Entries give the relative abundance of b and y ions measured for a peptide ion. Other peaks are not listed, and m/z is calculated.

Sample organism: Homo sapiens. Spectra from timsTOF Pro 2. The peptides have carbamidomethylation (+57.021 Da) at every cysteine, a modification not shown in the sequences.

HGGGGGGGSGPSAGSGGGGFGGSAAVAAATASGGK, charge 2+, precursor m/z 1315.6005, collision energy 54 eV
-----
mz:419.2249 ab:504 (y5)
mz:662.3468 ab:1000 (y8)
mz:681.2700 ab:689 (b10)
mz:733.3839 ab:613 (y9)
mz:1118.5801 ab:403 (y14)
-----

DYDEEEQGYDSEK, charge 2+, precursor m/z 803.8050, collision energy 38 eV
-----
mz:363.1874 ab:226 (y3)
mz:394.1245 ab:1000 (b3)
mz:478.2144 ab:497 (y4)
mz:523.1671 ab:277 (b4)
mz:641.2777 ab:271 (y5)
mz:652.2097 ab:582 (b5)
mz:698.2991 ab:384 (y6)
mz:781.2523 ab:525 (b6)
mz:826.3577 ab:486 (y7)
mz:955.4003 ab:571 (y8)
mz:966.3323 ab:463 (b8)
mz:1084.4429 ab:390 (y9)
mz:1213.4855 ab:491 (y10)
mz:1328.5125 ab:266 (y11)
-----

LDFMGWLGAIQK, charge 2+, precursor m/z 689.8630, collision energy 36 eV
-----
mz:275.1714 ab:485 (y2)
mz:376.1867 ab:289 (b3)
mz:388.2554 ab:405 (y3)
mz:459.2926 ab:169 (y4)
mz:516.3140 ab:674 (y5)
mz:564.2487 ab:309 (b5)
mz:629.3981 ab:578 (y6)
mz:815.4774 ab:213 (y7)
mz:872.4988 ab:1000 (y8)
mz:991.4706 ab:256 (b9)
mz:1003.5394 ab:282 (y9)
mz:1150.6078 ab:196 (y10)
mz:1265.6348 ab:166 (y11)
-----

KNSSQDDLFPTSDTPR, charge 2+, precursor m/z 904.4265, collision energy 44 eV
-----
mz:373.2194 ab:250 (y3)
mz:417.2092 ab:1000 (b4)
mz:575.2784 ab:696 (y5)
mz:660.2947 ab:459 (b6)
mz:773.3788 ab:669 (y7)
mz:775.3217 ab:372 (b7)
mz:888.4058 ab:514 (b8)
mz:920.4472 ab:439 (y8)
mz:1033.5312 ab:561 (y9)
mz:1035.4741 ab:858 (b9)
mz:1148.5582 ab:236 (y10)
-----

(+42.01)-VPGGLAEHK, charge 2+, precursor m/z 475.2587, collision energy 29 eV
-----
mz:353.1819 ab:438 (b4)
mz:413.2143 ab:425 (y3)
mz:466.2660 ab:654 (b5)
mz:484.2514 ab:294 (y4)
mz:537.3031 ab:1000 (b6)
mz:597.3355 ab:507 (y5)
mz:711.3784 ab:240 (y7)
mz:803.4046 ab:315 (b8)
-----

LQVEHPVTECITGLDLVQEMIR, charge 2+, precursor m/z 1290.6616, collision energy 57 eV
-----
mz:288.2030 ab:1000 (y2)
mz:470.2609 ab:490 (b4)
mz:607.3198 ab:354 (b5)
mz:803.4410 ab:864 (b7)
mz:888.4971 ab:401 (y7)
mz:904.4887 ab:599 (b8)
-----

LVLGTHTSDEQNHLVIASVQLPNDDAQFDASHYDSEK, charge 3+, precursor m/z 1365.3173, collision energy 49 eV
-----
mz:363.1874 ab:585 (y3)
mz:478.2144 ab:415 (y4)
mz:621.3719 ab:902 (b6)
mz:641.2777 ab:518 (y5)
mz:699.3021 ab:544 (y12(2+))
mz:716.8444 ab:478 (b13(2+))
mz:773.3864 ab:509 (b14(2+))
mz:822.9207 ab:487 (b15(2+))
mz:865.3687 ab:295 (y7)
mz:914.9813 ab:1000 (b17(2+))
mz:924.4785 ab:362 (b9)
mz:958.4973 ab:518 (b18(2+))
mz:1072.0608 ab:393 (b20(2+))
mz:1128.6028 ab:482 (b21(2+))
mz:1198.5011 ab:299 (y10)
mz:1295.6227 ab:263 (b12)
mz:1512.6238 ab:134 (y13)
-----

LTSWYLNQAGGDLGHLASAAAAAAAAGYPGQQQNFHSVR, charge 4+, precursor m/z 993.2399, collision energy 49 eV
-----
mz:645.3467 ab:753 (y5)
mz:651.3137 ab:833 (b5)
mz:759.3896 ab:725 (y6)
mz:878.4407 ab:65 (b7)
mz:887.4482 ab:1000 (y7)
mz:1191.5955 ab:580 (b25(2+))
mz:1297.6396 ab:341 (y11)
mz:1419.6903 ab:717 (b13)
mz:1460.7029 ab:493 (y12)
-----